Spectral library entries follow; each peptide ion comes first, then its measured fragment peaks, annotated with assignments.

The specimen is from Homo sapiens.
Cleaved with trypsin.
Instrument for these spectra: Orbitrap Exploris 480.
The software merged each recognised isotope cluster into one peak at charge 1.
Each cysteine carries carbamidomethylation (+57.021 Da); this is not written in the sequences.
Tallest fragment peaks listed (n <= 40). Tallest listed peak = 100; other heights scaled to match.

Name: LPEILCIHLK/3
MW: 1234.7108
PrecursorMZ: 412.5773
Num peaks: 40
110.072 5 Imm-H
120.081 17
129.102 4 y1-18
130.086 4 y1-17
136.076 3
147.113 7 y1
165.741 3
183.149 7 a2
199.109 12 internal PE-28
201.123 4
211.145 4 b2
215.139 11
226.705 25
227.103 23 internal PE
251.151 6 internal IH
255.671 3 y4^2+
260.196 8 y2
295.721 3
301.142 8
340.187 10 b3
375.880 5
392.235 4 y6^2+
397.255 13 y3
432.230 6
453.272 6 b4
500.488 3
505.299 3
510.342 4 y4
545.187 3
561.822 12 y9^2+
562.316 3
670.366 20 y5
726.381 3 b6
750.447 4
783.453 27 y6
896.545 9 y7
1007.565 9 y8-18
1025.584 8 y8
1122.633 100 y9
1171.830 3
Match confidence: 0.99

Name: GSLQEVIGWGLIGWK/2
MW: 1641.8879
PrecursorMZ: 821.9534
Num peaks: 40
110.071 8
120.081 9
129.103 7 y1-18
136.076 12
159.092 7 Imm-W
175.119 8
226.705 20
240.134 10 b3-18
242.150 7
386.201 11 b4
390.215 12 y3
417.248 12
440.251 9
447.260 16
457.276 8
468.250 15
485.273 14
503.296 7 y4
515.248 8 b5
579.280 7
597.296 10 b6-17
601.370 13
614.312 11 b6
645.438 12
673.404 16 y6
729.431 21
812.461 9
812.952 7 parent-18^2+
842.507 42
859.481 7 y7
878.439 6
916.504 56 y8
941.577 19
1028.605 37
1029.593 68 y9
1128.638 15 y10
1157.651 100
1256.723 14
1257.703 29 y11
1641.858 53
Match confidence: 0.99

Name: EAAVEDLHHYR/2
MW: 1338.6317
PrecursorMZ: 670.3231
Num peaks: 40
129.102 7
160.043 9
175.120 10 y1
178.053 56
180.050 7
180.103 8
201.088 9 b2
210.026 22
226.705 24
227.103 13
246.182 13
249.160 9
261.156 17
266.080 16
272.069 8
272.125 7 b3
277.155 9
296.161 7
298.140 11
325.188 12
326.172 8
338.185 9 y2
395.126 7
406.199 10
454.265 9
461.255 8
471.292 37
472.277 100
475.244 10 y3
482.262 68
542.335 9
612.298 7 y4
640.821 26
653.274 7
725.387 8 y5
969.465 23 y7
1079.534 12
1139.562 16 y9
1210.603 9 y10
1321.635 49
Match confidence: 0.99